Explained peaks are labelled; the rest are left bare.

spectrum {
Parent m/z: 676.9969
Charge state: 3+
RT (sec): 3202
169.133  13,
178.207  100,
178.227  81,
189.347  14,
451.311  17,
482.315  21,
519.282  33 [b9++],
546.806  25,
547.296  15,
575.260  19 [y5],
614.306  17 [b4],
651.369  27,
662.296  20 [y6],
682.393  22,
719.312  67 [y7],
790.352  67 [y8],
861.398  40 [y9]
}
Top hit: YK(gg)HALPVGGMAAGSGDMPR (prob. 0.90)
Share of listed intensity explained: 44% | Cleavages seen: 7 of 18 | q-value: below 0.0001 | Protein match: T-complex protein 11-like protein 1 (TCP11L1, Q9NUJ3) | Observed mass: 2027.969 Da

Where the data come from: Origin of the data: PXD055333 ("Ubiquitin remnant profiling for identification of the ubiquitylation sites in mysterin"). Taxonomy: Homo sapiens. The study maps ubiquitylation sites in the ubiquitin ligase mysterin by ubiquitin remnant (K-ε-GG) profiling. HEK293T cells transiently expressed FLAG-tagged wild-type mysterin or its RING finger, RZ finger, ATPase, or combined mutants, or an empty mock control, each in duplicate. Recorded for this sample: strain: HEK293T; material: cells; genotype: mysterin ATPase mutant (K2426A/K2775A) overexpression; extract: K-ε-GG ubiquitin remnant peptide enrichment. Digestion of the proteins employed trypsin. Run on Orbitrap Fusion Lumos, fragmented with HCD.